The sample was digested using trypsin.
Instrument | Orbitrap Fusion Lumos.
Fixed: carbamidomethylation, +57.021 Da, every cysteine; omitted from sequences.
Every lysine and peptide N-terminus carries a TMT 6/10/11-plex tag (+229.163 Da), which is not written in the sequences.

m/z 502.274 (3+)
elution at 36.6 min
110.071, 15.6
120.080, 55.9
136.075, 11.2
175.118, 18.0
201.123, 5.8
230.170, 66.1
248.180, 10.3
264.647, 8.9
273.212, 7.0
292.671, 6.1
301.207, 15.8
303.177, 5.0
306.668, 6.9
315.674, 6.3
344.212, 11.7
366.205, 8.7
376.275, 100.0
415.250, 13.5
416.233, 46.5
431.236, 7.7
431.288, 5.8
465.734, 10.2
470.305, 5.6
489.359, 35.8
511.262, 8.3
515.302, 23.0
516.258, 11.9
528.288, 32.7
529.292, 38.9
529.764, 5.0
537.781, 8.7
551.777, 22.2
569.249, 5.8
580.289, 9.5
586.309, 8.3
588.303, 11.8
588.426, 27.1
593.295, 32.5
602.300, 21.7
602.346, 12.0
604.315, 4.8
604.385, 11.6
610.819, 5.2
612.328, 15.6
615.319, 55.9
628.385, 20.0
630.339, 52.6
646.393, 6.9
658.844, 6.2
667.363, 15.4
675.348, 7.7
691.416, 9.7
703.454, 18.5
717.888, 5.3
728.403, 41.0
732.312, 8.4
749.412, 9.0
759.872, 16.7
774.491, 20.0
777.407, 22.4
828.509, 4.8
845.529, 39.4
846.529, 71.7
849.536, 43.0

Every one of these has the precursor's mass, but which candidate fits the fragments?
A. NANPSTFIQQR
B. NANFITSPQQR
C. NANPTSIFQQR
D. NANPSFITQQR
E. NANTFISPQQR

Answer: E

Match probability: 0.99
Peak labels:
- 120.080: immonium F
- 175.118: y1
- 230.170: cleaved tag
- 264.647: y4 2+
- 303.177: y2
- 344.212: b1
- 415.250: b2
- 431.236: y3
- 511.262: y4-NH3
- 528.288: y4
- 529.292: b3
- 602.346: a4
- 612.328: b4-H2O
- 615.319: y5
- 630.339: b4
- 728.403: y6
- 749.412: a5
- 777.407: b5